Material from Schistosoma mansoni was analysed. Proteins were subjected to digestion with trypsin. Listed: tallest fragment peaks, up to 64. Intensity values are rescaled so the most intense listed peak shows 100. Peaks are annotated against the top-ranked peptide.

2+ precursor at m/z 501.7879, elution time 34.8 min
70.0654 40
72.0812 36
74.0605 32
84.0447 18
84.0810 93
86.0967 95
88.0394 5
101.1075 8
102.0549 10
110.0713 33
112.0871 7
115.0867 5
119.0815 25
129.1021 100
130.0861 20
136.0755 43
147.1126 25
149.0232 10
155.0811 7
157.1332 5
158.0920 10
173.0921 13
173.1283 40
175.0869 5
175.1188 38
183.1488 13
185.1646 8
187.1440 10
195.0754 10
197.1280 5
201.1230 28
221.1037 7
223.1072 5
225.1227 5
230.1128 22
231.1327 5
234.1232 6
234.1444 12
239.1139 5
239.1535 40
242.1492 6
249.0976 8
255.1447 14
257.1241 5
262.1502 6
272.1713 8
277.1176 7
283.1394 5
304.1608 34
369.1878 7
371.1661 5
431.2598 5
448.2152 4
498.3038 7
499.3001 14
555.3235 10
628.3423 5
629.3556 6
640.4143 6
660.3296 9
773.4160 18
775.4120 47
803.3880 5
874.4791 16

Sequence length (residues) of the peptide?
8 amino acid residues.

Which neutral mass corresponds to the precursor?
From (m/z − 1.00728) × 2 we get 1001.561 Da.

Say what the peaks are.
y_1 +R: 175.1188
y_2 +P: 272.1713
y_4 +IN: 499.3001
y_5 +E: 628.3423
y_6 +F: 775.4120
y_7 +V: 874.4791
y_1-NH3: 158.0920
y_2-NH3: 255.1447
y_3-NH3: 369.1878
a_1: 101.1075
imm(P): 70.0654
imm(V): 72.0812
imm(E-H2O): 84.0447
imm(K-NH3): 84.0810
imm(L/I): 86.0967
imm(E): 102.0549
imm(R-NH3): 112.0871

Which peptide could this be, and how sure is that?
  KVFEINPR: 99%